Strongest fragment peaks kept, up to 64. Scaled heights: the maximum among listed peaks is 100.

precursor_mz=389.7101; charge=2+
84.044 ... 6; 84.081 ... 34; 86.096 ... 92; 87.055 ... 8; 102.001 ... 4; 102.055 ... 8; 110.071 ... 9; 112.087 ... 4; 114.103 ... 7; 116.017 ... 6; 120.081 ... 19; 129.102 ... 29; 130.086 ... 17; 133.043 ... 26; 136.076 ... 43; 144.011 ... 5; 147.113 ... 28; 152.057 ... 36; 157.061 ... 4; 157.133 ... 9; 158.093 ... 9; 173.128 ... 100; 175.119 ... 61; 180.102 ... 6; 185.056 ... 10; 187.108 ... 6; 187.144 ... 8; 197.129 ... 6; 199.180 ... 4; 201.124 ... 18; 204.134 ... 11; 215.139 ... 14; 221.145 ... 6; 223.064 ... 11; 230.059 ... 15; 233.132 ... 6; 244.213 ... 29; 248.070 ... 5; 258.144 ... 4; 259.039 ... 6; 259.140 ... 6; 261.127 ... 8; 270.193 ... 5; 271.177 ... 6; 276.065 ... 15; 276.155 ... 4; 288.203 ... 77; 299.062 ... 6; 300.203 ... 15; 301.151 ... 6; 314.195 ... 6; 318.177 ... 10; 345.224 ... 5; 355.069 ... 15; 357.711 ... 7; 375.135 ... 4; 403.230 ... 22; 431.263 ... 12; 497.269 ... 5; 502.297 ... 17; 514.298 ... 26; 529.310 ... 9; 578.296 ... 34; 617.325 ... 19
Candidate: SLM[Oxidation]LNGK
How sure: confident
Lower-ranked matches: -
PTMs: oxidation on M3
Share of listed intensity explained: 41%
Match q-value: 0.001
Neutral mass: 777.406 Da
Order taken from the database: S1-L2
Annotation:
ion	m/z
y1	147.113
y2	204.134
y3	318.177
y4	431.263
y5	578.296
b2	201.124
y1-H2O	129.102
y1-NH3	130.086
y2-NH3	187.108
y3-NH3	301.151
y5-CH4SO	514.298
a2	173.128
precursor-CH4SO 2+	357.711
imm K-NH3	84.081
imm L/I	86.096
imm N	87.055

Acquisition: Biological source: Entamoeba histolytica HM-1:IMSS. Experimental condition: strain: HM-1:IMSS; material: trophozoites; genotype: HA-EhRacM overexpression; treatment: DSP crosslinking; medium: BIS medium; extract: anti-HA co-immunoprecipitation eluate. The protein sample was treated with trypsin for digestion. Acquisition was done on Orbitrap Fusion Lumos.